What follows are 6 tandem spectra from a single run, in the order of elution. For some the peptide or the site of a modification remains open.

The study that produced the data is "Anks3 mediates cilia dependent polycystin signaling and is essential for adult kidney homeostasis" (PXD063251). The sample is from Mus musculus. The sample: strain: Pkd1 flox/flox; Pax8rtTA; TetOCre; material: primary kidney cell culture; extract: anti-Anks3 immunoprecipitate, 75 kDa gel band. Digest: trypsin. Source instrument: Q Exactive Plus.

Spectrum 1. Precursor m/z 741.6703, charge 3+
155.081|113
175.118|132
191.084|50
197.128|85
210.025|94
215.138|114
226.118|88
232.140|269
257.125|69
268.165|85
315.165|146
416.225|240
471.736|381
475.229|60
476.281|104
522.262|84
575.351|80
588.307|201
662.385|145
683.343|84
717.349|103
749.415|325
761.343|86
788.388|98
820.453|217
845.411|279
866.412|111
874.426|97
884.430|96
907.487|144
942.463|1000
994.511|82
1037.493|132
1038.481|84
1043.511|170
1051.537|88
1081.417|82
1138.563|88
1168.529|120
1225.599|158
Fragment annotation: internal-PG at 155.081 | y1 at 175.118 | b2-H2O at 197.128 | b2 at 215.138 | internal-PGA at 226.118 | y2 at 232.140 | b3-H2O at 268.165 | y9++ at 471.736 | y4 at 475.229 | y10++ at 522.262 | y5 at 588.307 | y6 at 717.349 | y7 at 788.388 | y8 at 845.411 | y9 at 942.463 | y10 at 1043.511 | b9 at 1081.417
Matches:
* ITAED(me)C(cam)TM(ox)EVTPGAEIQDGR - 30%
* ITAE(me)DC(cam)TM(ox)EVTPGAEIQDGR - 30%
* ITAEDC(cam)TM(ox)E(me)VTPGAEIQDGR - 30%
Positional isomers that this scan does not fully resolve.

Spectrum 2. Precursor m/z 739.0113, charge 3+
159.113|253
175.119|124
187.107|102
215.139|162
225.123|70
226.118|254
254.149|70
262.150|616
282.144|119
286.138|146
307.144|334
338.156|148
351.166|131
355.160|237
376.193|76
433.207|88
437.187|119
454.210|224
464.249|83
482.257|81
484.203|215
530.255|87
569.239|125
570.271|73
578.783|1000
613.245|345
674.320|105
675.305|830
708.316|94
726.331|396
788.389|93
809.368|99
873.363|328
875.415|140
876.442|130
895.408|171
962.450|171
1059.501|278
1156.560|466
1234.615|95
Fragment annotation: a2 at 159.113 | y1 at 175.119 | b2 at 187.107 | internal-PQ at 226.118 | y2 at 262.150 | internal-PPS at 282.144 | y6++ at 338.156 | internal-PQE at 355.160 | y3 at 376.193 | internal-PPSSL at 482.257 | internal-PQEE at 484.203 | y10++ at 530.255 | y11-NH3++ at 570.271 | y11++ at 578.783 | internal-PQEEE at 613.245 | y6 at 675.305 | internal-PQEEEI at 726.331 | y7 at 788.389 | y8 at 875.415 | b8-NH3 at 895.408 | y9 at 962.450 | y10 at 1059.501 | y11 at 1156.560
Matches:
* SVPQEEEIM(ox)PPSSLPSN(deam)NSR - 60%
* SVPQEEEIM(ox)PPSSLPSNN(deam)SR - 30%
Positional isomers that this scan does not fully resolve.
Protein's organism: Mus musculus

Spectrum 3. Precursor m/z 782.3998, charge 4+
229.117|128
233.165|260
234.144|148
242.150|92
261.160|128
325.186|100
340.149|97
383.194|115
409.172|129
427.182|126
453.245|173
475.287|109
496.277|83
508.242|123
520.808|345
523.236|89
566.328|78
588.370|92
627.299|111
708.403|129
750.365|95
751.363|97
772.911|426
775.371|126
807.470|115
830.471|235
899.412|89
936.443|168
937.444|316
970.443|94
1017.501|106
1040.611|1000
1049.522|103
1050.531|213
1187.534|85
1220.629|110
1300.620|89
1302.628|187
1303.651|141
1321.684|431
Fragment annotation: b2 at 229.117 | y2 at 234.144 | internal-AAV at 242.150 | internal-PIN at 325.186 | b3-H2O at 340.149 | b4-H2O at 427.182 | internal-PINQ at 453.245 | y5 at 475.287 | y10++ at 520.808 | internal-PINQI at 566.328 | y6 at 588.370 | b6-H2O at 627.299 | y8 at 830.471 | b16-H2O++ at 899.412 | y10 at 1040.611
Matches:
* EVESVTPEHC(pam)IFASNTSALPINQIAAVSK - 30%

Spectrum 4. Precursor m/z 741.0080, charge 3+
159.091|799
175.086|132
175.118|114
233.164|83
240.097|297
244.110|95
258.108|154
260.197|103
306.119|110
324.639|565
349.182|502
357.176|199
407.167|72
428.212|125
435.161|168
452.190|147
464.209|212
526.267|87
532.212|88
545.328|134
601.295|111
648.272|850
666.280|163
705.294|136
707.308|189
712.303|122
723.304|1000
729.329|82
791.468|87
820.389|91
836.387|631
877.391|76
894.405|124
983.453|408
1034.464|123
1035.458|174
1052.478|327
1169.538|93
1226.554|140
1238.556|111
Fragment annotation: immonium W at 159.091 | y1 at 175.118 | b3-NH3 at 306.119 | y5-H2O++ at 324.639 | y3 at 349.182 | b4-NH3 at 435.161 | b4 at 452.190 | y4 at 464.209 | b5-NH3 at 532.212 | internal-PPTFTG at 601.295 | y5-H2O at 648.272 | y5 at 666.280 | y6-H2O at 705.294 | y6 at 723.304 | b7-H2O at 729.329 | y7 at 836.387 | b8 at 894.405 | y8 at 983.453 | b10-H2O at 1034.464 | b10-NH3 at 1035.458 | b10 at 1052.478 | y9 at 1169.538 | y10 at 1226.554 | b11 at 1238.556
Matches:
* QGHEPPTFTGWFLGW(ox)DSSR - 90%
Monoisotopic mass: 2220.0025 Da; Precursor mass error: -0.1 ppm; Explained intensity: 78%; Protein's organism: Mus musculus

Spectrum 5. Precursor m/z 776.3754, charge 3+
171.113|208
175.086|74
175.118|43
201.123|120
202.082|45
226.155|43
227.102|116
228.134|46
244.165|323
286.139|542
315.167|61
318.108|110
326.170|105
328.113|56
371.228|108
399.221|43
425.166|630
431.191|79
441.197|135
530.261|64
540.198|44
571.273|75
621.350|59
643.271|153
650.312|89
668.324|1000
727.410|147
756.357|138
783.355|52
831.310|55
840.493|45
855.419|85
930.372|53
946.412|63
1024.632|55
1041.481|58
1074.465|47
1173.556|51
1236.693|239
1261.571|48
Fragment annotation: b2 at 171.113 | y2-H2O at 226.155 | internal-PE at 227.102 | internal-VQ at 228.134 | y2 at 244.165 | b3 at 286.139 | internal-DW(ox) at 318.108 | internal-DIP at 326.170 | internal-PDD at 328.113 | a4 at 371.228 | b4 at 399.221 | internal-DPPD at 425.166 | internal-DW(ox)I at 431.191 | internal-PEVD at 441.197 | internal-VDW(ox)I at 530.261 | y5 at 571.273 | internal-PEVDW(ox) at 643.271 | y6-H2O at 650.312 | y6 at 668.324 | internal-PEVDW(ox)I at 756.357 | y7 at 783.355 | y8 at 946.412 | b9 at 1041.481 | y9 at 1074.465 | y10 at 1173.556
Matches:
* GLDIPEVDW(ox)IVQYDPPDDPK - 55%
* GLDIP(ox)EVDWIVQYDPPDDPK - 10%
Positional isomers that this scan does not fully resolve.

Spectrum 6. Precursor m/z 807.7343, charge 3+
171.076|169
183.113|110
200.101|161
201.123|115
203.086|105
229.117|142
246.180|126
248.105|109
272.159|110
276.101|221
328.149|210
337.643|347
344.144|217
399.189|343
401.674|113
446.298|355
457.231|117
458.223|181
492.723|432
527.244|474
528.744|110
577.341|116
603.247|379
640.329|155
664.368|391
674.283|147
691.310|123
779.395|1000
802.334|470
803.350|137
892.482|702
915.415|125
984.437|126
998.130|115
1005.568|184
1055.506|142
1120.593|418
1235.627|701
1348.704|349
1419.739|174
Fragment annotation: internal-LS-H2O at 183.113 | internal-LS at 201.123 | internal-ID at 229.117 | y2 at 246.180 | a2 at 248.105 | internal-LSA at 272.159 | b2 at 276.101 | internal-PTE at 328.149 | internal-IDD at 344.144 | internal-PTEA at 399.189 | y4 at 446.298 | internal-IDDL at 457.231 | internal-PTEAQ at 527.244 | y5 at 577.341 | b5 at 603.247 | internal-PTEAQL at 640.329 | y6 at 664.368 | b6 at 674.283 | y7 at 779.395 | b7 at 802.334 | y8 at 892.482 | b8 at 915.415 | b9-H2O at 984.437 | y9 at 1005.568 | y10 at 1120.593 | y11 at 1235.627 | y12 at 1348.704 | y13 at 1419.739
Matches:
* C(pam)TPTEAQLSAIDDLIDSMSLVK - 75%